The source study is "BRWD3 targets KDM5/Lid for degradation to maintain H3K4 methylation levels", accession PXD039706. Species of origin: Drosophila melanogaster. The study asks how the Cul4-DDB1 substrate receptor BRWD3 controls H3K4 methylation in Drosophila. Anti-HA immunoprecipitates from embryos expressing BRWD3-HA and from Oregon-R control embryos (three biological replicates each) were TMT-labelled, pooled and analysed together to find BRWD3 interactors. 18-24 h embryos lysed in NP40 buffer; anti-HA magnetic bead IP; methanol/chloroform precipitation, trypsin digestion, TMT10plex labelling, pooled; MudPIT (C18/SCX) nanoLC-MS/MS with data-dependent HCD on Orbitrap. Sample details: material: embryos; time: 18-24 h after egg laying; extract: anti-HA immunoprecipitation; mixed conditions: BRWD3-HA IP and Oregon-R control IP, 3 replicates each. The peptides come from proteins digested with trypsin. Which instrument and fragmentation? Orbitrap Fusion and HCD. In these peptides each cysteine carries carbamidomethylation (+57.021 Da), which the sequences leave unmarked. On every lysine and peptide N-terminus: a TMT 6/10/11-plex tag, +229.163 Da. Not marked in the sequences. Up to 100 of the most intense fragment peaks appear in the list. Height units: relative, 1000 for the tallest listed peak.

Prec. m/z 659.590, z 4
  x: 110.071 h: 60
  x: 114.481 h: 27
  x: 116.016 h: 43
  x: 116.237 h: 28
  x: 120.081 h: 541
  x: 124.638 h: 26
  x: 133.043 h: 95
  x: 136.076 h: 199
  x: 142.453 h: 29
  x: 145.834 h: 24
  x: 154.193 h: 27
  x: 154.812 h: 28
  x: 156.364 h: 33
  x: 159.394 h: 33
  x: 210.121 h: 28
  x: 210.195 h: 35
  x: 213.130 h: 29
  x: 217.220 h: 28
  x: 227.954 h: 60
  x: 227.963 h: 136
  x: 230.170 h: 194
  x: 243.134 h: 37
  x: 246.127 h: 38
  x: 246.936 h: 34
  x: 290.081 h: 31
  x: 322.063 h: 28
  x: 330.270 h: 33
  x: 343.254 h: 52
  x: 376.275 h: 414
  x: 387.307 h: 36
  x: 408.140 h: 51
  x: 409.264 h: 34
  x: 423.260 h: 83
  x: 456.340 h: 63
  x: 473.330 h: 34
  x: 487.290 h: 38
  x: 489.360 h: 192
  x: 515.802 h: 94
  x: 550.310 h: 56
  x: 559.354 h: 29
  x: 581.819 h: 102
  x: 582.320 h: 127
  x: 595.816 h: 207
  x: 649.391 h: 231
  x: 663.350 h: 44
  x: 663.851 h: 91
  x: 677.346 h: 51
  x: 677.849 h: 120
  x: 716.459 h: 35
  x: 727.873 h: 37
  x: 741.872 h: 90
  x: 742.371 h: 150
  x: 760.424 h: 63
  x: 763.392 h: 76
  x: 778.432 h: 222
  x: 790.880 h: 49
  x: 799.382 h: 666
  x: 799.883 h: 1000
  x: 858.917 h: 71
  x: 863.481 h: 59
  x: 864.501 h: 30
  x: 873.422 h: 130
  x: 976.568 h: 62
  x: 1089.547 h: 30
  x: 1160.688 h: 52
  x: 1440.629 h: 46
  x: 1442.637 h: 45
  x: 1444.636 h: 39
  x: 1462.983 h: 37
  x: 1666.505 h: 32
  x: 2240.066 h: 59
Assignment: EKEQGCYEDFIECLK, probability 99%
Theoretical neutral mass: 2634.3278 Da
Bonds covered: 11 of 14
Measured neutral mass: 2634.331 Da
Peak identities:
120.081  imm F
133.043  imm C(cam)
136.076  imm Y
230.170  whole tag
243.134  int. IE
290.081  int. EC
376.275  y1
408.140  int. YED
423.260  b3²⁺
487.290  b4²⁺
489.360  y2
515.802  b5²⁺
595.816  b6²⁺
649.391  y3
677.346  b7²⁺
741.872  b8²⁺
742.371  b8²⁺+i
760.424  y4-H2O
778.432  y4
799.382  b9²⁺
799.883  b9²⁺+i